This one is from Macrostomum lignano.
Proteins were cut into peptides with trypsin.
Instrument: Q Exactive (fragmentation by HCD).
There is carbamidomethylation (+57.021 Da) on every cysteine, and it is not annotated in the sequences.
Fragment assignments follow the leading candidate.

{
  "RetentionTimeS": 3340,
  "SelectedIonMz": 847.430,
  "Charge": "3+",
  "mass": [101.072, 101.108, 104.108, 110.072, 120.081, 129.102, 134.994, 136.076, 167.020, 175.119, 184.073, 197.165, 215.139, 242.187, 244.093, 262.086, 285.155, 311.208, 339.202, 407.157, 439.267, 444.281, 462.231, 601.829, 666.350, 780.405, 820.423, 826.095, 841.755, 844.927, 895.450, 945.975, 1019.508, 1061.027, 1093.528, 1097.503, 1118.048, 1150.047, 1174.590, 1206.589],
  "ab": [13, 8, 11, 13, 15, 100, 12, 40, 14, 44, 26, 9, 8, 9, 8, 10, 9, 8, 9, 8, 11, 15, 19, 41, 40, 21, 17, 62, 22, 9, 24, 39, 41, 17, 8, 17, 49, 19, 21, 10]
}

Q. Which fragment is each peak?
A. 175.119 (y1 +R); 462.231 (y4 +SAE); 601.829 (y10^2+); 666.350 (y11^2+ +E); 780.405 (y13^2+ +LD); 844.927 (y14^2+ +E); 895.450 (y15^2+ +T); 945.975 (y16^2+ +T); 1019.508 (y17^2+ +F); 1150.047 (y19^2+ +NM[+15.9949]); 1206.589 (y20^2+ +L); 242.187 (b2 +KL); 1118.048 (y19-64^2+); 1174.590 (y20-64^2+); 339.202 (b3-17); 439.267 (b4-64); 101.108 (a1); 826.095 (prec-64^3+); 841.755 (prec-17^3+); 262.086 (internal NM[+15.9949]); 101.072 (Q immonium); 120.081 (F immonium)

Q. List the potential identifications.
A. KLNM[+15.9949]FTTELDELRTQLESAER [almost certain, 99%]

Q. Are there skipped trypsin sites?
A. 2 found, after K1 and R13.

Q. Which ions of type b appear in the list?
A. b2.